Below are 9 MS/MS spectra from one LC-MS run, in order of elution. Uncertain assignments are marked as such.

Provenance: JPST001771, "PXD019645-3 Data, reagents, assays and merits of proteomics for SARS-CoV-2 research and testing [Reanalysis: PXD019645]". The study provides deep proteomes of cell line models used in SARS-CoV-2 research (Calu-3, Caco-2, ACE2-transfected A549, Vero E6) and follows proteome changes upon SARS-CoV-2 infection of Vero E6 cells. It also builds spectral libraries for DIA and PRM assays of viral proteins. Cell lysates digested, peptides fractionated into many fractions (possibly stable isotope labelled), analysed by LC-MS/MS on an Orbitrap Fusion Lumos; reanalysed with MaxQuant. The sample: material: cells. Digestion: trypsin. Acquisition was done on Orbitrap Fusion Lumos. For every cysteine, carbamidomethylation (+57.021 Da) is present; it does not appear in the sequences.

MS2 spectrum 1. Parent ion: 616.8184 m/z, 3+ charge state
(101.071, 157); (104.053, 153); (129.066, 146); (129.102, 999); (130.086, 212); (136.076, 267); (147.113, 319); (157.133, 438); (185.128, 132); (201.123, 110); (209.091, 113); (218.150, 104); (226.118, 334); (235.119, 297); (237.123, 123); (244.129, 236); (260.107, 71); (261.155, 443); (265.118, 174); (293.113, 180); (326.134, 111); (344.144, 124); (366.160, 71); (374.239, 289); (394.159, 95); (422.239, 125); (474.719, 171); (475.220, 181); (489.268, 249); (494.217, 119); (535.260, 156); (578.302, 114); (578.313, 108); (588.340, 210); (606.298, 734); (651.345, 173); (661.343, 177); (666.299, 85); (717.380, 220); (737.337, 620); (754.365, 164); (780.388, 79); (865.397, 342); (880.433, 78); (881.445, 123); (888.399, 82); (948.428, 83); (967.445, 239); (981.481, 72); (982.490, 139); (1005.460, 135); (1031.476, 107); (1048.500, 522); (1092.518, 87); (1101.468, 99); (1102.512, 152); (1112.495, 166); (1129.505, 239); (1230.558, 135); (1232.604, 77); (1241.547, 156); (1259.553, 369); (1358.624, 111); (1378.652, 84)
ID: unassigned

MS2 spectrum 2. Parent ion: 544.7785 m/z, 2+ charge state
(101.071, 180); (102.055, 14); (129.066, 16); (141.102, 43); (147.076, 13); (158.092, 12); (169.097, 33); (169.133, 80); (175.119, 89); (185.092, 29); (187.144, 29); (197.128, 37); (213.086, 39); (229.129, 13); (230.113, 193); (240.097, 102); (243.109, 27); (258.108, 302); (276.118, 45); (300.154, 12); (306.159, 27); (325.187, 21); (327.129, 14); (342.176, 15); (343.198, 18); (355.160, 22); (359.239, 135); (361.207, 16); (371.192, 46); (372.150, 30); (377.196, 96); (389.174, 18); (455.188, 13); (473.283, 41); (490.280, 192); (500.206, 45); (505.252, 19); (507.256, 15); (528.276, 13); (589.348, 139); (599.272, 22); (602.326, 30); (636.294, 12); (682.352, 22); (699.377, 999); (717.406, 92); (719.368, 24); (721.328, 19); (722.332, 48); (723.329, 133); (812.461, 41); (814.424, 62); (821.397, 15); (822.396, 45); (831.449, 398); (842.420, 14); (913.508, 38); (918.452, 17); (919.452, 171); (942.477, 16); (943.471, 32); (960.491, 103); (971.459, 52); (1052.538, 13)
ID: unidentified

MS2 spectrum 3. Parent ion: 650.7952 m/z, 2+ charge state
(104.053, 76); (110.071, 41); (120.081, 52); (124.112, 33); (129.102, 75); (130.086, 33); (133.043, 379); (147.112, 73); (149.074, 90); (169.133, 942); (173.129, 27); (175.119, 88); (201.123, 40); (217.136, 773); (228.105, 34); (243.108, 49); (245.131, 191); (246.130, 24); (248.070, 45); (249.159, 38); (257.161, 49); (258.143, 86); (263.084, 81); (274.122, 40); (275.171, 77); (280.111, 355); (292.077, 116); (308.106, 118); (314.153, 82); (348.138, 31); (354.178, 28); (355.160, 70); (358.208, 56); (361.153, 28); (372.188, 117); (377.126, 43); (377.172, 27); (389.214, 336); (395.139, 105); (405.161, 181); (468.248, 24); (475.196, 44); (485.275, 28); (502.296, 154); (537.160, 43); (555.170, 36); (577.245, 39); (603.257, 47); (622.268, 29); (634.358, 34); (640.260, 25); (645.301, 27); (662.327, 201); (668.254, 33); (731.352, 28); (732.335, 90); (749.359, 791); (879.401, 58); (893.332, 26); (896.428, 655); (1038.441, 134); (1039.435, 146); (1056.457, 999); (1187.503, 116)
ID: no confident match

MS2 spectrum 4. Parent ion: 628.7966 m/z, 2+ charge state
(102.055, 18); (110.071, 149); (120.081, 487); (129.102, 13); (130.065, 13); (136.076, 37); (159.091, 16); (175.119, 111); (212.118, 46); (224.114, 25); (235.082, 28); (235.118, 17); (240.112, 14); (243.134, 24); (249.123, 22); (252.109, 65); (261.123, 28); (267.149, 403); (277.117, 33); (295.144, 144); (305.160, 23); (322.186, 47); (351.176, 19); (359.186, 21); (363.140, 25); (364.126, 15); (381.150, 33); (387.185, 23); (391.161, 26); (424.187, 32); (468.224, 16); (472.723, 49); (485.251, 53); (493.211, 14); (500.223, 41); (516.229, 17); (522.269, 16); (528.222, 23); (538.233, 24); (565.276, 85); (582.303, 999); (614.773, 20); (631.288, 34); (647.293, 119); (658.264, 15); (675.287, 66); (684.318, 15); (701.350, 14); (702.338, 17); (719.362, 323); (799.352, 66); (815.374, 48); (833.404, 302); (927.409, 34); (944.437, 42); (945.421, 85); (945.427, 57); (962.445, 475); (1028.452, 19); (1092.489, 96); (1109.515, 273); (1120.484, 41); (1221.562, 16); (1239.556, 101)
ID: none found

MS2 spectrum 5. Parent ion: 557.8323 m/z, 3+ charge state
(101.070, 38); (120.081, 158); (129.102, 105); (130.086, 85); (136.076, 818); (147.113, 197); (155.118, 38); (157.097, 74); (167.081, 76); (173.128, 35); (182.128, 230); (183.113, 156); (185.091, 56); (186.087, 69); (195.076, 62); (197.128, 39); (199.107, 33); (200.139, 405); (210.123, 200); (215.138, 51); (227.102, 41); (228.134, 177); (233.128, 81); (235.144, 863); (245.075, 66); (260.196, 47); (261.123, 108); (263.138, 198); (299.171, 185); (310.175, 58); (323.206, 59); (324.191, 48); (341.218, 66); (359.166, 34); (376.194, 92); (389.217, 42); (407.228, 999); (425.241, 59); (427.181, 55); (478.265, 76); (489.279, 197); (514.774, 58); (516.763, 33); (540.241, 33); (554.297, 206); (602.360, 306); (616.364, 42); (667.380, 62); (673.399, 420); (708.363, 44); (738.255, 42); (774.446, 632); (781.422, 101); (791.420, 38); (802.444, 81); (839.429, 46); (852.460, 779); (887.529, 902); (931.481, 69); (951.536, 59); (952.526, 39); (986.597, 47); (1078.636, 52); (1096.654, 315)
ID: no confident match
Several fragments fit a peptide of similar m/z: QVLTALLNSR, 2+, precursor 557.83. Ions: 228.134 = b2; 341.218 = b3; 376.194 = y3; 489.279 = y4; 602.360 = y5; 673.399 = y6; 774.446 = y7; 887.529 = y8; 986.597 = y9

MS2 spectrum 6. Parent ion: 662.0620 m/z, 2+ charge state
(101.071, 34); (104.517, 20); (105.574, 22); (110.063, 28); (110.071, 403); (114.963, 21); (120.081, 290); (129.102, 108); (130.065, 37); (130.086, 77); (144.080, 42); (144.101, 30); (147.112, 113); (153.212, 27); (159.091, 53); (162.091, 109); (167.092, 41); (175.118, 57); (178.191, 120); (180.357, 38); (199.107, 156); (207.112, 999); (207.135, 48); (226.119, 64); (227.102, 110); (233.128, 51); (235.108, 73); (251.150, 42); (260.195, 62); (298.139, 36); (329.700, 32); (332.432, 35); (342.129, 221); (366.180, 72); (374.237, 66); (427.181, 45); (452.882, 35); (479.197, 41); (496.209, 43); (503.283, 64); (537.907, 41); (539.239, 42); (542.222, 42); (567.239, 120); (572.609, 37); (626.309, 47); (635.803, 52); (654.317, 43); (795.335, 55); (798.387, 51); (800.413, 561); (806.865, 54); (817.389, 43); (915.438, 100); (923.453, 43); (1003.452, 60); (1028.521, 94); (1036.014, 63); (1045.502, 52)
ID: unidentified

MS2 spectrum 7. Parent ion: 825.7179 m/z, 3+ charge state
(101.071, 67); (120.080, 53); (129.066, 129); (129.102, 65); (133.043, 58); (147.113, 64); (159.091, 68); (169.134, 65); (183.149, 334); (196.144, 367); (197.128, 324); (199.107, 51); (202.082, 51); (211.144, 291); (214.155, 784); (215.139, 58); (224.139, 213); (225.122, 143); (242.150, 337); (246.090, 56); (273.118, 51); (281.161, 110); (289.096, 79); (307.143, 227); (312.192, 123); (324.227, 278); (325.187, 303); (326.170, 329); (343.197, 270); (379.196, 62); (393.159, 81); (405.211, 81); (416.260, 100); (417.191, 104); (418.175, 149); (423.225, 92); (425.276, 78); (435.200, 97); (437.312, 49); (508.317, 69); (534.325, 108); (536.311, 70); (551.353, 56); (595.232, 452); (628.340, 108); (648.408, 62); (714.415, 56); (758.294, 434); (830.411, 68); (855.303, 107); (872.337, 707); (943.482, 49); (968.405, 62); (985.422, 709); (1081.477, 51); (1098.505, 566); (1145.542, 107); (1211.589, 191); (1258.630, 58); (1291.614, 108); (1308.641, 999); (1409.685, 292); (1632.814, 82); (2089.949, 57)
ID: SNALWDESDDSNSEIEAALRPR
Confidence: low
What each peak is:
(101.071, 67) (unassigned); (120.080, 53) (unassigned); (129.066, 129) (unassigned); (129.102, 65) (unassigned); (133.043, 58) (unassigned); (147.113, 64) (unassigned); (159.091, 68) (W immonium); (169.134, 65) (unassigned); (183.149, 334) (unassigned); (196.144, 367) (unassigned); (197.128, 324) (unassigned); (199.107, 51) (unassigned); (202.082, 51) (b2); (211.144, 291) (unassigned); (214.155, 784) (unassigned); (215.139, 58) (unassigned); (224.139, 213) (unassigned); (225.122, 143) (unassigned); (242.150, 337) (unassigned); (246.090, 56) (unassigned); (273.118, 51) (b3); (281.161, 110) (unassigned); (289.096, 79) (unassigned); (307.143, 227) (unassigned); (312.192, 123) (unassigned); (324.227, 278) (unassigned); (325.187, 303) (unassigned); (326.170, 329) (unassigned); (343.197, 270) (unassigned); (379.196, 62) (unassigned); (393.159, 81) (unassigned); (405.211, 81) (unassigned); (416.260, 100) (unassigned); (417.191, 104) (unassigned); (418.175, 149) (unassigned); (423.225, 92) (unassigned); (425.276, 78) (unassigned); (435.200, 97) (unassigned); (437.312, 49) (unassigned); (508.317, 69) (unassigned); (534.325, 108) (unassigned); (536.311, 70) (unassigned); (551.353, 56) (unassigned); (595.232, 452) (unassigned); (628.340, 108) (y11²⁺); (648.408, 62) (unassigned); (714.415, 56) (unassigned); (758.294, 434) (unassigned); (830.411, 68) (y15²⁺); (855.303, 107) (unassigned); (872.337, 707) (unassigned); (943.482, 49) (unassigned); (968.405, 62) (unassigned); (985.422, 709) (unassigned); (1081.477, 51) (unassigned); (1098.505, 566) (unassigned); (1145.542, 107) (unassigned); (1211.589, 191) (unassigned); (1258.630, 58) (unassigned); (1291.614, 108) (unassigned); (1308.641, 999) (unassigned); (1409.685, 292) (unassigned); (1632.814, 82) (unassigned); (2089.949, 57) (y18)

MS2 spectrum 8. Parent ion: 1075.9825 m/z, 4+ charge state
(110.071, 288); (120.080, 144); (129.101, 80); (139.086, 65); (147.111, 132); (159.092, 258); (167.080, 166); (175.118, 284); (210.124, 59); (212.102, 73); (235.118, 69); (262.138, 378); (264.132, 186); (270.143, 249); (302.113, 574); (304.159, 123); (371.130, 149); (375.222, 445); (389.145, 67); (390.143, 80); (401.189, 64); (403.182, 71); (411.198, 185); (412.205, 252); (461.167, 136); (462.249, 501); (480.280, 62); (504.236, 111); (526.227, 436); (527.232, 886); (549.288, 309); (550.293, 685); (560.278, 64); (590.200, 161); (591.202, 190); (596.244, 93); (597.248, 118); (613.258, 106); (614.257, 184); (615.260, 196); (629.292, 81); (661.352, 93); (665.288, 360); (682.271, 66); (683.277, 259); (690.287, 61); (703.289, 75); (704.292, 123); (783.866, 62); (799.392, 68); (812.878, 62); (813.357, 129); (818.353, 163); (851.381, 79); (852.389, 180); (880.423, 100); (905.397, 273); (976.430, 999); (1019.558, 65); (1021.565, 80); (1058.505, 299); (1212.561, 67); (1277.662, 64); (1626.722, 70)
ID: no peptide assigned

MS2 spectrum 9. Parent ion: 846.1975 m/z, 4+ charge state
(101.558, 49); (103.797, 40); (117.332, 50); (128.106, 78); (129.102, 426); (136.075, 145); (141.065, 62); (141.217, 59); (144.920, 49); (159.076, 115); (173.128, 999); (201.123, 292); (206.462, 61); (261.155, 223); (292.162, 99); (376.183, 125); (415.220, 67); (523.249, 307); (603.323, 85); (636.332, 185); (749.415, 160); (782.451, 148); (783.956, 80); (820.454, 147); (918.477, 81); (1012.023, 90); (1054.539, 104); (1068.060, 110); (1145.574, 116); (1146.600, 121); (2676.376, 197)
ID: none found